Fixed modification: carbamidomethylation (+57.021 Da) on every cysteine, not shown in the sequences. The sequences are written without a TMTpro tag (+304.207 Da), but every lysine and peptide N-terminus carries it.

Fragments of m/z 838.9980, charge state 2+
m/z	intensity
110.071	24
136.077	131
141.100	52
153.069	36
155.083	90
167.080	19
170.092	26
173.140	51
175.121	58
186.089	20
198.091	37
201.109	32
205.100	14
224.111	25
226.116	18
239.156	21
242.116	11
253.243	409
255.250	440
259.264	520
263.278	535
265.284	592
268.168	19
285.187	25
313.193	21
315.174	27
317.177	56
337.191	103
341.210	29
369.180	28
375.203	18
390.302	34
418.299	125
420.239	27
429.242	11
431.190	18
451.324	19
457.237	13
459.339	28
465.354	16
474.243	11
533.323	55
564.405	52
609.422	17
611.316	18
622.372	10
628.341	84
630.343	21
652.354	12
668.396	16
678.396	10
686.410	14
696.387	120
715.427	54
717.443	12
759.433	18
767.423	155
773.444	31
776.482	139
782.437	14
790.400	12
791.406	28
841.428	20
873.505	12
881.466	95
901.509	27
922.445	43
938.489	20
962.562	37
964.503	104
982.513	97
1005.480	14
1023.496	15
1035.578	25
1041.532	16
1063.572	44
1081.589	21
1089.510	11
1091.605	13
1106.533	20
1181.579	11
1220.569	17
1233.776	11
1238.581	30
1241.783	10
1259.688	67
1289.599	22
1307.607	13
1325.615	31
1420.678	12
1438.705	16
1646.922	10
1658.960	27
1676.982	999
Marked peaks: 390.302: a1, 418.299: b1, 564.405: y2, 630.343: y8++, 715.427: b4, 773.444: b8++, 776.482: y4, 901.509: b5, 962.562: y5, 1091.605: y6, 1259.688: y8, 1676.982: p
Top candidate: LPAEWPDKL (moderate, 70%)
Measured neutral mass: 1675.981 Da

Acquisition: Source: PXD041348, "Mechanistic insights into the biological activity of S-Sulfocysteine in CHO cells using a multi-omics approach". Sample from Cricetulus griseus. Conditions of this sample: run type: fraction series; strain: CHO-K1 GS; material: cells; extract: tryptic peptides, high pH reversed-phase fraction; fraction: fraction 3. The enzyme used for digestion was trypsin. Tandem mass spectra were obtained on timsTOF Pro.